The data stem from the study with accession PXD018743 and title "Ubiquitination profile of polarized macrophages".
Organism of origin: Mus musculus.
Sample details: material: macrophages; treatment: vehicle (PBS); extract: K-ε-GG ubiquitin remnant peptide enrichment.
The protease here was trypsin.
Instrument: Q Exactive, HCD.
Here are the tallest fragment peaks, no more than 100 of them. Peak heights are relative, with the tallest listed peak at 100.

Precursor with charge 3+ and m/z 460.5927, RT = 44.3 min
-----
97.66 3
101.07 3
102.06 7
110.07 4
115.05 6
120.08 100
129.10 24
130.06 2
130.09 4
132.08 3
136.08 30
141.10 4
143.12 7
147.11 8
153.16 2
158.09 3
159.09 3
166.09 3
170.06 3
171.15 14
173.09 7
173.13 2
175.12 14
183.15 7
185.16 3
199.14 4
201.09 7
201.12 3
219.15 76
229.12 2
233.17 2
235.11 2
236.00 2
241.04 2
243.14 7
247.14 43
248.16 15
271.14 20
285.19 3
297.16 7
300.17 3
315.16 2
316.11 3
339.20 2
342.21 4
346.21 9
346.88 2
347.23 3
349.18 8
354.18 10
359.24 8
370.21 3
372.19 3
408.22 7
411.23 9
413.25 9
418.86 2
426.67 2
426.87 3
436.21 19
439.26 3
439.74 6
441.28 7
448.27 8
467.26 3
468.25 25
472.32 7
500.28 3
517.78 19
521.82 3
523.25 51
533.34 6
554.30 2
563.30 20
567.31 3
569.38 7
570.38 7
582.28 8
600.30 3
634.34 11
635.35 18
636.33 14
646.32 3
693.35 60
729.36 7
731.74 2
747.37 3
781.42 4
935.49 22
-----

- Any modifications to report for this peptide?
  Yes, this peptide has a diglycine remnant of ubiquitin on K5.

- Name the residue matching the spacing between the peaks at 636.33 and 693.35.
  The gap comes to 57.02. The residue that fits is glycine (G), residue mass 57.02.

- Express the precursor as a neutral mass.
  From (m/z − 1.00728) × 3 we get 1378.756 Da.

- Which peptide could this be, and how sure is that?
  VFVVK(gg)GLSSSSR [99%]

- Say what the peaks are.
  120.08: Imm-F, 158.09: y1-NH3, 171.15: int VV-CO, 173.13: int LS-CO, 175.12: y1, 199.14: int VV, 201.12: int LS, 219.15: a2, 247.14: b2, 300.17: int K(gg)G, 342.21: int VK(gg), 346.21: b3, 349.18: y3, 413.25: int K(gg)GL, 436.21: y4, 441.28: int VVK(gg), 468.25: y8++, 500.28: int K(gg)GLS, 517.78: y9++, 523.25: y5, 567.31: y10++, 636.33: y6, 693.35: y7, 935.49: y8

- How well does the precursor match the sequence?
  The error is -0.4 ppm relative to the theoretical m/z of 460.5929.